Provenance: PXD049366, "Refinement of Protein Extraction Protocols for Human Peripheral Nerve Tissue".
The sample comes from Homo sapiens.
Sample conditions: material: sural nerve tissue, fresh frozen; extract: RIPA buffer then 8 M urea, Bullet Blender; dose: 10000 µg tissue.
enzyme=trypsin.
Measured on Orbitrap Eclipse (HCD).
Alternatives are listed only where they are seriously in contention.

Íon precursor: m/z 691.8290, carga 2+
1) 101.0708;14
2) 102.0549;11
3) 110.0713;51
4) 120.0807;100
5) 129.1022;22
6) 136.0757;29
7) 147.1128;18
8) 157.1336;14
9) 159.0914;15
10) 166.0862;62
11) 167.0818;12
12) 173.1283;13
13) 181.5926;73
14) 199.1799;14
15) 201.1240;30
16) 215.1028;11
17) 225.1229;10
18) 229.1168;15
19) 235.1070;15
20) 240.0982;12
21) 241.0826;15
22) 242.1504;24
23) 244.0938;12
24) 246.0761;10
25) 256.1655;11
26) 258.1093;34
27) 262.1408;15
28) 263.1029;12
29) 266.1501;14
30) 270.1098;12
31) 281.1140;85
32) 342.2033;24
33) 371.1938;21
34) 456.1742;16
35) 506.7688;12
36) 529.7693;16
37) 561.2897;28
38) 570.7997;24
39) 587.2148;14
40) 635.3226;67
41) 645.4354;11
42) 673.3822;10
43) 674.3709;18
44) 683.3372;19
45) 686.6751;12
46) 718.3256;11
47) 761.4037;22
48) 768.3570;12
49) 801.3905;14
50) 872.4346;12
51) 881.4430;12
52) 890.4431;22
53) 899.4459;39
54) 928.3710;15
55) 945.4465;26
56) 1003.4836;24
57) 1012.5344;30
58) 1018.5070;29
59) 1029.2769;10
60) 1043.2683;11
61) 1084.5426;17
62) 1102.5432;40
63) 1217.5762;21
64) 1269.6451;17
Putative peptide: LDLLSDTNMVDF
P(correct): 99%
Alternatives: none found
Modified residues: none; Formula: C60H95N13O22S; Theoretical neutral mass: 1381.6435 Da; Mass error: -0.1 ppm; Intensity explained: 31%; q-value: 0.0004; Taxon: Homo sapiens; Termini: one end was not made by the enzyme; Order taken from the database: L1-D2, S5-N8
Ion assignments: {"120.08": "F immonium", "166.09": "y1", "201.12": "a2", "229.12": "b2", "263.10": "y2-H2O", "281.11": "y2", "342.20": "b3", "872.43": "b8", "928.37": "y8", "1003.48": "b9", "1084.54": "b10-H2O", "1102.54": "b10", "1217.58": "b11"}